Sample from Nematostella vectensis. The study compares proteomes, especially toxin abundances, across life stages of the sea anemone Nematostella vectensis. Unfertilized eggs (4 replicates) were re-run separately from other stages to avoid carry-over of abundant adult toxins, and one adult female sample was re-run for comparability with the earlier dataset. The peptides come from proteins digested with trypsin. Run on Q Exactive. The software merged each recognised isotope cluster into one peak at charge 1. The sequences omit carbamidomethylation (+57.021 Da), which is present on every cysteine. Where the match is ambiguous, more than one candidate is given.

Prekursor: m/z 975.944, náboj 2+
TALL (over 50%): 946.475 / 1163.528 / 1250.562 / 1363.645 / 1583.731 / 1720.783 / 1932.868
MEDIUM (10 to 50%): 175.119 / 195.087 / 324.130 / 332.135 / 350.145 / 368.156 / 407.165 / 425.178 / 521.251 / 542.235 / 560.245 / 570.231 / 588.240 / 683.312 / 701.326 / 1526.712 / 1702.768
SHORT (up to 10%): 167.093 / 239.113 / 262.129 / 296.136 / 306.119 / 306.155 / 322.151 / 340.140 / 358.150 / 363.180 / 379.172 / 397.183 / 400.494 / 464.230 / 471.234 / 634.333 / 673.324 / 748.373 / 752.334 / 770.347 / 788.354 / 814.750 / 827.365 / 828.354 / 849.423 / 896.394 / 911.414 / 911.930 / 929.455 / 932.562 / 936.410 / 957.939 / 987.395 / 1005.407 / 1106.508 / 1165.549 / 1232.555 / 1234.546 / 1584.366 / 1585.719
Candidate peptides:
- ETHGYLSGCPTNLGTGMR - 99%
Modified residues: only the fixed ones; Chemical formula: C80H127N25O28S2; Calculated mass: 1949.8724 Da; Backbone bonds with an ion: 16 of 17; Measured neutral mass: 1949.873 Da
Fragment ions: 167.093 [int HG-CO]; 175.119 [y1]; 195.087 [int HG]; 239.113 [int TH]; 296.136 [int THG]; 350.145 [b3-H2O]; 358.150 [int HGY]; 363.180 [y3]; 368.156 [b3]; 397.183 [a4]; 407.165 [b4-H2O]; 425.178 [b4]; 464.230 [y4]; 471.234 [int HGYL]; 521.251 [y5]; 560.245 [a5]; 570.231 [b5-H2O]; 588.240 [b5]; 634.333 [y6]; 673.324 [y13-H2O^2+]; 683.312 [b6-H2O]; 701.326 [b6]; 748.373 [y7]; 770.347 [b7-H2O]; 788.354 [b7]; 827.365 [b8-H2O]; 849.423 [y8]; 911.414 [y17^2+]; 929.455 [y9-NH3]; 946.475 [y9]; 987.395 [b9-H2O]; 1005.407 [b9]; 1106.508 [y10]; 1163.528 [y11]; 1232.555 [y12-H2O]; 1250.562 [y12]; 1363.645 [y13]; 1526.712 [y14]; 1583.731 [y15]; 1702.768 [y16-H2O]; 1720.783 [y16]